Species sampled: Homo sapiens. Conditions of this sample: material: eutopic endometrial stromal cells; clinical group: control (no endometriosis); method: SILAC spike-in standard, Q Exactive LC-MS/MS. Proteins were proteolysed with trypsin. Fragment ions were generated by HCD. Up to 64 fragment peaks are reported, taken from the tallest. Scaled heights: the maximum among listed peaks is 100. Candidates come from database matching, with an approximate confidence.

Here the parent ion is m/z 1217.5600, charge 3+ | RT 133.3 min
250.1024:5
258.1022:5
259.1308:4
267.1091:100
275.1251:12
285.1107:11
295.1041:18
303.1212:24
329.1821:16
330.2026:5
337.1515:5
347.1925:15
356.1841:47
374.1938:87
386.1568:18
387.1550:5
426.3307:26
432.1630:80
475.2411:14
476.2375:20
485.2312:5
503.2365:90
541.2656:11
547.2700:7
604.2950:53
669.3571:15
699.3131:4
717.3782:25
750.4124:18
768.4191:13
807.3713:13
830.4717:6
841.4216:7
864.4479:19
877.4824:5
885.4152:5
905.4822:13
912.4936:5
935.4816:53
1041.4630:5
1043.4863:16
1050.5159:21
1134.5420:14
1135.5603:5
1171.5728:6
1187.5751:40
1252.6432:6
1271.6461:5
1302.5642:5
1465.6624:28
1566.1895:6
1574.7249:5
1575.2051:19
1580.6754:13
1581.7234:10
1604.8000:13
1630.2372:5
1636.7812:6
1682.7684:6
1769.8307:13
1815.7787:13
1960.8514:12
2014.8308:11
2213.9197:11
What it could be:
* VHHEPQLSDKVHNDAQSFDYDHDAFLGAEEAK via the M+1 peak - 0.85
* none of these - 0.15
Molecular formula: C159H229N45O55
Theoretical neutral mass: 3648.6506 Da
Matched intensity: 63%
Cleavages seen: 17 of 31
Source protein: Calumenin (CALU, O43852)
Organism: Homo sapiens
Order not fixed by the main ion series: V1-H3, P5-L7, S8-D9, V11-D14, A15-F18, Y20-D21, E30-K32
Fragment matches: 267.11 is HE internal | 503.24 is b4 | 374.19 is b3 | 604.30 is y6 | 935.48 is y9 | 356.18 is b3-H2O | 1187.58 is y11 | 1465.66 is y13 | 717.38 is y7 | 1050.52 is y10 | 476.24 is y4 | 864.45 is y8 | 1043.49 is b9 | 329.18 is y3-H2O | 669.36 is PQLSDK internal | 347.19 is y3 | 475.24 is a4 | 1580.68 is y14 | 275.13 is HH internal | 541.27 is PQLSD internal | 547.27 is y5 | 841.42 is b7 | 1636.78 is b14 | 1171.57 is b10 | 1252.64 is b11-H2O | 485.23 is b4-H2O | 1630.24 is y29-NH3++